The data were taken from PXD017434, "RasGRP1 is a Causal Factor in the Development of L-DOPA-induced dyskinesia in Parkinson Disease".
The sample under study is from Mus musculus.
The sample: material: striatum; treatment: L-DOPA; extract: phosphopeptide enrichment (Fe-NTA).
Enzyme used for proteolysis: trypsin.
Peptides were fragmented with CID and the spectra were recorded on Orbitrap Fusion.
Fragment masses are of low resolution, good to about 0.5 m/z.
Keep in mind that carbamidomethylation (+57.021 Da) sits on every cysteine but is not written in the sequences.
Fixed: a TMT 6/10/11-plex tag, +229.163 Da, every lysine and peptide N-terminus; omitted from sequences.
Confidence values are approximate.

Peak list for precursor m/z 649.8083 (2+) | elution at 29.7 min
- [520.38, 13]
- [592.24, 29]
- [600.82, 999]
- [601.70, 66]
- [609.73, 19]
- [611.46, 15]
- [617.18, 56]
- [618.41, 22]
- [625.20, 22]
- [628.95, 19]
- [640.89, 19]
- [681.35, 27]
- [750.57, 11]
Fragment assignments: 681.35 [b(4)], 520.38 [y(4)-H3PO4], 600.82 [p-H3PO4^2]
Sequence: QAHDS(+79.97)LYR (0.85)
Modifications: phosphorylation on S5
Elemental formula: C50[13C]4H85N15[15N]O19P
Monoisotopic mass: 1297.6019 Da
Precursor mass error: +0.1 ppm
Share of listed intensity explained: 79%
Bond coverage: 1 of 7
Source protein: Protein tweety homolog 3 (Ttyh3, Q6P5F7)
Residues: 433-440
Order not fixed by the main ion series: Q1-D4, S5-R8